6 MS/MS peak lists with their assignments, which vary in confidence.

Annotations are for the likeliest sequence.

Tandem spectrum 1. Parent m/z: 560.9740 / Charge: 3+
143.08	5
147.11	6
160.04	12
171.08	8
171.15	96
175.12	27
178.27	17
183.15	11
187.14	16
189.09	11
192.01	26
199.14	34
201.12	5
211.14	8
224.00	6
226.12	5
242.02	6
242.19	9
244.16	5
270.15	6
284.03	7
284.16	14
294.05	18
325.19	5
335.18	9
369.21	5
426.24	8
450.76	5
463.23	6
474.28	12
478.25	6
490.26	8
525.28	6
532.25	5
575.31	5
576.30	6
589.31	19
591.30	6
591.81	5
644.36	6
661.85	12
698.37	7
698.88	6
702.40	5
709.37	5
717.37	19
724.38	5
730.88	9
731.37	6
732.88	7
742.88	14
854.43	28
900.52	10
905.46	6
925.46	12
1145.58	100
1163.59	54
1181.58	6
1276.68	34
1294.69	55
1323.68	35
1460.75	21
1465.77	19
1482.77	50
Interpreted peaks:
ion	m/z
y1	175.12
y3	474.28
y4	589.31
y5	717.37
y6	854.43
y7^2+	478.25
y9	1181.58
y9^2+	591.30
y10	1294.69
y11^2+	698.37
y12	1482.77
b2	199.14
y9-18	1163.59
y10-18	1276.68
y12-17	1465.77
y12-18^2+	732.88
b4-18	369.21
a2	171.15
internal ST-18	171.08
internal ST	189.09
Call: VVSTLP[+15.9949]ITHQDWLR
Est. probability: 70%

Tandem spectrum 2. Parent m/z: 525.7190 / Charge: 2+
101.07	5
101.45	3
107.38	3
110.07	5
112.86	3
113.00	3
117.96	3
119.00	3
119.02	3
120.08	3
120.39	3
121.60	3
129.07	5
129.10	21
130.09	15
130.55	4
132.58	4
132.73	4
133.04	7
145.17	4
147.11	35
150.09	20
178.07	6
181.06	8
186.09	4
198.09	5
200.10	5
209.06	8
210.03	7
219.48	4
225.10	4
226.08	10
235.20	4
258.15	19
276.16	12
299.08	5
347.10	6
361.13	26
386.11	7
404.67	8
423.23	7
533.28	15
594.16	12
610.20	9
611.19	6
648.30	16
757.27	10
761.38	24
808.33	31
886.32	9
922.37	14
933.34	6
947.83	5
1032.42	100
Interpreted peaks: -
Call: none found

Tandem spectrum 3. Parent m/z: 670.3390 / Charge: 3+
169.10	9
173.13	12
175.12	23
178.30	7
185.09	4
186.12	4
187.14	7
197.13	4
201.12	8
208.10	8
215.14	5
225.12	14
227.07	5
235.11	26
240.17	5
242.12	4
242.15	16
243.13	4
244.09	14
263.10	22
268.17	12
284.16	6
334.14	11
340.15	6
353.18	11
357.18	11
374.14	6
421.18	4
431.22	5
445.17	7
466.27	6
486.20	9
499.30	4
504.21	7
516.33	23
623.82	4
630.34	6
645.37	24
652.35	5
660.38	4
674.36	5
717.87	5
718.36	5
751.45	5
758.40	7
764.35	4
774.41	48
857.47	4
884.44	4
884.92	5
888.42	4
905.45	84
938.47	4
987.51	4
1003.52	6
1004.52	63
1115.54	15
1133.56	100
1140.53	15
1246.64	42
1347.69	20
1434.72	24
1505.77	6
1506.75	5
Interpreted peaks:
ion	m/z
y1	175.12
y4	516.33
y5	645.37
y6	774.41
y7	905.45
y8	1004.52
y9	1133.56
y10	1246.64
y10^2+	623.82
y11	1347.69
y11^2+	674.36
y12	1434.72
y12^2+	717.87
y13	1505.77
y15^2+	884.44
b2	242.15
b3	357.18
y4-17	499.30
y7-17	888.42
y9-18	1115.54
b2-17	225.12
b3-17	340.15
internal TI-28	187.14
internal TI-18	197.13
internal TI	215.14
internal DF-28	235.11
internal IE	243.13
internal QD	244.09
internal DF	263.10
internal DFA	334.14
Call: LQDFASTIEVMEEGK[+27.9949]KR
Est. probability: 55%
Alternatives: LQDFASTIEVMEEGKK[+27.9949]R, 35%
The site of the modification is ambiguous.
Source protein: Myosin-11 (Myh11, O08638)
Location: 1380-1396

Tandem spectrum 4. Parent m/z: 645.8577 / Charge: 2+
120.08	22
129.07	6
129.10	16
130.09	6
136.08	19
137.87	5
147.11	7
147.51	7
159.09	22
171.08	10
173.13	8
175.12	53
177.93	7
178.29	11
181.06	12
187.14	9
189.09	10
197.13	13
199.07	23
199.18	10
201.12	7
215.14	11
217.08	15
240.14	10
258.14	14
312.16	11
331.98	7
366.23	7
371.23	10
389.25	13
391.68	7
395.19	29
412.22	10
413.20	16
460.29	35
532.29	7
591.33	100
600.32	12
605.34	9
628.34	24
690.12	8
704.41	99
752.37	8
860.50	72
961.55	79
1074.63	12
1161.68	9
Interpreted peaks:
ion	m/z
y1	175.12
y3	389.25
y4	460.29
y5	591.33
y6	704.41
y7	860.50
y8	961.55
y9	1074.63
y10	1161.68
b2	217.08
b2-18	199.07
b3-18	312.16
b4-18	413.20
a2	189.09
internal SL-28	173.13
internal LT-28	187.14
internal LT-18	197.13
internal SL	201.12
internal LT	215.14
internal TK[+27.9949]-18	240.14
internal TK[+27.9949]	258.14
internal LTK[+27.9949]	371.23
Call: ESLTK[+27.9949]LMATLR
Est. probability: 90%
Share of listed intensity explained: 69%

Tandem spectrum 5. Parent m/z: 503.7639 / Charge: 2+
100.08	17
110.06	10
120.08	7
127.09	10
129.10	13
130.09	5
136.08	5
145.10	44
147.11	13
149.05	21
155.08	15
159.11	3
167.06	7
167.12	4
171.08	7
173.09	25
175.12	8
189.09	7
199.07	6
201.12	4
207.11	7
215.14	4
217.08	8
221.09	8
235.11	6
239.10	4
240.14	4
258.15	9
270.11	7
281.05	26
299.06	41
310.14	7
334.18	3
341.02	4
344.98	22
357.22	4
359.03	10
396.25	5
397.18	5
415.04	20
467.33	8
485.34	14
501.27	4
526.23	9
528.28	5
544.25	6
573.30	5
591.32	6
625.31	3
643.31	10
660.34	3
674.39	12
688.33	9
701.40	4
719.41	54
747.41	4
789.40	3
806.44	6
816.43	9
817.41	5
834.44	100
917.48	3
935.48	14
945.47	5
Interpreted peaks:
ion	m/z
y1	147.11
y2	258.15
y3	357.22
y5	591.32
y6	719.41
y7	834.44
y8	935.48
b2	173.09
y1-18	129.10
y1-17	130.09
y2-18	240.14
y5-18	573.30
y6-18	701.40
y7-18	816.43
y7-17	817.41
y8-18	917.48
b2-18	155.08
b3-18	270.11
a2	145.10
internal TD-28	189.09
internal TD-18	199.07
internal SF-28	207.11
internal TD	217.08
internal SF	235.11
internal SFV	334.18
imm. F	120.08
Call: ATDKSFVE[-18.0106]K
Est. probability: 90%
Share of listed intensity explained: 52%

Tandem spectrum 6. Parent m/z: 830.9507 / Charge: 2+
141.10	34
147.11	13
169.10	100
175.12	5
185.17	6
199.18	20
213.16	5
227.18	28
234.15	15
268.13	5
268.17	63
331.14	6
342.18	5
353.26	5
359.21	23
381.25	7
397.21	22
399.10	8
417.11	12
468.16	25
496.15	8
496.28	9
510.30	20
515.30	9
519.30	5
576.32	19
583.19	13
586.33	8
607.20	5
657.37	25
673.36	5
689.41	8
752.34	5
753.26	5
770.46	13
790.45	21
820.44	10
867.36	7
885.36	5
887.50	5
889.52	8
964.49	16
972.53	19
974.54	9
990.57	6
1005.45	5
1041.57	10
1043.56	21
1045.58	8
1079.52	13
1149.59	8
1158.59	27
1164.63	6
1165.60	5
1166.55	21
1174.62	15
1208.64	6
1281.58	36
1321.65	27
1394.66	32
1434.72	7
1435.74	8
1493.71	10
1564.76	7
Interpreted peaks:
ion	m/z
y1	175.12
y3	359.21
y5	515.30
y7	673.36
y12	1158.59
y13	1321.65
y14	1434.72
b2	227.18
y3-17	342.18
b10-18	1041.57
a2	199.18
Call: LLIYSTSN[-17.0265]LASGVPSR
Est. probability: 35%

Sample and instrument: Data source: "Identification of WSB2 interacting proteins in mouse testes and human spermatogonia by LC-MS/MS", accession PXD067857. The study covers Homo sapiens and Mus musculus. The digest was prepared with trypsin. Note that the instrument was Orbitrap Fusion Lumos. Where isotope peaks gave a fragment's charge, it was converted to its singly charged m/z.